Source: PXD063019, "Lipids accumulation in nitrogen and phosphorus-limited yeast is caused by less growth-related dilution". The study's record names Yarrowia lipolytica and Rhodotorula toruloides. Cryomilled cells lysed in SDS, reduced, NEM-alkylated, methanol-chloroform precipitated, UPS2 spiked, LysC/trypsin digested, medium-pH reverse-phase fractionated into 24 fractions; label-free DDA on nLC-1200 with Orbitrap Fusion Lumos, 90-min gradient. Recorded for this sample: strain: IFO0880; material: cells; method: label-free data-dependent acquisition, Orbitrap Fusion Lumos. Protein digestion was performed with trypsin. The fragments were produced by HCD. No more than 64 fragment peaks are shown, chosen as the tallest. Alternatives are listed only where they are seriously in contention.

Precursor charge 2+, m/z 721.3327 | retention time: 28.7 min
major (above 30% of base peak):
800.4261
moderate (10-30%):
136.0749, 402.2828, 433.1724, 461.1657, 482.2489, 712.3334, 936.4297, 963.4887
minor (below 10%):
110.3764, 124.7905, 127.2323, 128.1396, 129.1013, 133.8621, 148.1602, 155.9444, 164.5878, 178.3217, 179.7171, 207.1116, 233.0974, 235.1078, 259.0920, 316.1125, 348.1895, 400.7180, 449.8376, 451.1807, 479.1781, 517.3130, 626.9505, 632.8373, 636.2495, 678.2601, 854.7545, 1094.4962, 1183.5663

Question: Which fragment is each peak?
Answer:
402.2828 → y3 +VRK
517.3130 → y4 +D
800.4261 → y7 +PAD
400.7180 → y7 2+
963.4887 → y8 +Y
482.2489 → y8 2+
1183.5663 → y10 +GY
259.0920 → b2 +EQ(deam)
316.1125 → b3 +G
479.1781 → b4 +Y
129.1013 → y1-H2O
461.1657 → b4-H2O
451.1807 → a4
712.3334 → precursor-H2O 2+
136.0749 → Imm-Y

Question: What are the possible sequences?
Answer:
1. EQ(deam)GYYPADDVRK | 98%

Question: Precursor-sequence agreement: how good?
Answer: The calculated m/z equals 721.3333; accordingly, the error equals -0.9 ppm.

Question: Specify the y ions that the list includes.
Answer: y3, y4, y7, y8 and y10.

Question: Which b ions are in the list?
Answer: b2, b3 and b4.